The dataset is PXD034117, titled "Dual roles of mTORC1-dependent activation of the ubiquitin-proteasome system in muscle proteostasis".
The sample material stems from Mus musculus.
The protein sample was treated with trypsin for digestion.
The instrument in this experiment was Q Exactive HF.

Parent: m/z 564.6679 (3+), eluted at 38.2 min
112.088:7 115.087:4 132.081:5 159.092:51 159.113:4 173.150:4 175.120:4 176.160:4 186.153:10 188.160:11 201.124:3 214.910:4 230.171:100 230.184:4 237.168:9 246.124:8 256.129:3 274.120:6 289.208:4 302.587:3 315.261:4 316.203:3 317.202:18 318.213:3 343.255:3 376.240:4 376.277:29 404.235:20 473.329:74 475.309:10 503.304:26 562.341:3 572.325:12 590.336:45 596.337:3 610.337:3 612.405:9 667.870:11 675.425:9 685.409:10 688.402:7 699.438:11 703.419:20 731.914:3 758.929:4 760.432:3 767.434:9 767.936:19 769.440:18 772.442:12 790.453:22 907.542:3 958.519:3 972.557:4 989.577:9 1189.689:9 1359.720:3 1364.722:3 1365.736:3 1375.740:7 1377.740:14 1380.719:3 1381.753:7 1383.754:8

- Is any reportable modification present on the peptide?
  Yes. Reportable: a TMT 6/10/11-plex tag on the N-terminus and a TMT 6/10/11-plex tag on K11.

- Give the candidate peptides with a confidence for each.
  [+229.1629]-SSVSLSWSRPK[+229.1629]
P(correct): 0.99
Could also be: none

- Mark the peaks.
  376.28 y1, 473.33 y2, 237.17 y2(2+), 989.58 y6, 1189.69 y8, 688.40 y10(2+), 317.20 b1, 404.24 b2, 503.30 b3, 590.34 b4, 703.42 b5, 790.45 b6, 610.34 b9(2+), 612.41 y3-NH3, 699.44 y4-NH3, 972.56 y6-NH3, 572.33 b4-H2O, 685.41 b5-H2O, 772.44 b6-H2O, 958.52 b7-H2O, 289.21 a1, 376.24 a2, 475.31 a3, 562.34 a4, 675.43 a5, 201.12 internal SL, 246.12 internal SW-CO, 274.12 internal SW, 112.09 immonium R-NH3, 159.09 immonium W, 230.17 tag ion

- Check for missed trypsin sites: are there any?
  None were missed.

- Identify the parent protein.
  Titin (Ttn, A2ASS6), residues 32133 to 32143.

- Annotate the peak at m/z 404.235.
  At m/z 404.235 the ion is b2, which denotes the first 2 residues (SS), charge 1+.